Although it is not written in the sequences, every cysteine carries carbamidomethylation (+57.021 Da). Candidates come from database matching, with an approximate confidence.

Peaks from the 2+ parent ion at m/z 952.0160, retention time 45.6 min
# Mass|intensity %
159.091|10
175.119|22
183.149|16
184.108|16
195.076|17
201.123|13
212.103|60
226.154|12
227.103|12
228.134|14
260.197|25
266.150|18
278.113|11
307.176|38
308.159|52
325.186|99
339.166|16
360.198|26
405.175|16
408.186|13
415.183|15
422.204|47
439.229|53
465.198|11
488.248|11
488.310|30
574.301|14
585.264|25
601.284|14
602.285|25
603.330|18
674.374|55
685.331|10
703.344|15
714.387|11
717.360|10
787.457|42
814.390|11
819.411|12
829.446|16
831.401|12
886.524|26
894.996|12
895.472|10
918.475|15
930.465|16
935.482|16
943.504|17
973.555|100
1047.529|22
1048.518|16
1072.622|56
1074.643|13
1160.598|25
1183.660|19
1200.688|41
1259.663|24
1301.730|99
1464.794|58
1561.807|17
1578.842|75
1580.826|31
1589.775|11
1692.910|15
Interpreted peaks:
mz,ion
260.20,y2 +LK
488.31,y4 +DI
603.33,y5 +D
674.37,y6 +A
787.46,y7 +I
886.52,y8 +V
973.56,y9 +S
1072.62,y10 +V
1200.69,y11 +Q
1301.73,y12 +T
1464.79,y13 +Y
1578.84,y14 +N
895.00,y16²⁺ +PL
212.10,b2 +NP
325.19,b3 +L
439.23,b4 +N
602.29,b5 +Y
703.34,b6 +T
831.40,b7 +Q
930.47,b8 +V
1183.66,y11-NH3
1561.81,y14-NH3
195.08,b2-NH3
307.18,b3-H2O
308.16,b3-NH3
422.20,b4-NH3
585.26,b5-NH3
685.33,b6-H2O
184.11,a2
574.30,a5
943.50,precursor-NH3²⁺
228.13,internal-LN
278.11,internal-NY
415.18,internal-IADD
488.25,internal-PLNY
717.36,internal-PLNYTQ
Top candidate: NPLNYTQVSVIADDILK
Posterior probability: 99%
PTMs: none | Explained intensity: 74% | Observed mass: 1902.017 Da | Residues whose order the peaks leave open: D14-I15, L16-K17

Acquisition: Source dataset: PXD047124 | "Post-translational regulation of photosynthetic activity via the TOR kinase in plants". Material from Nicotiana benthamiana was analysed. The sample: material: leaf; treatment: biotin labelling; time: 2 h; extract: streptavidin enrichment of biotinylated proteins. The protease here was trypsin. The fragmentation method was HCD, and the measurements were made on Q Exactive.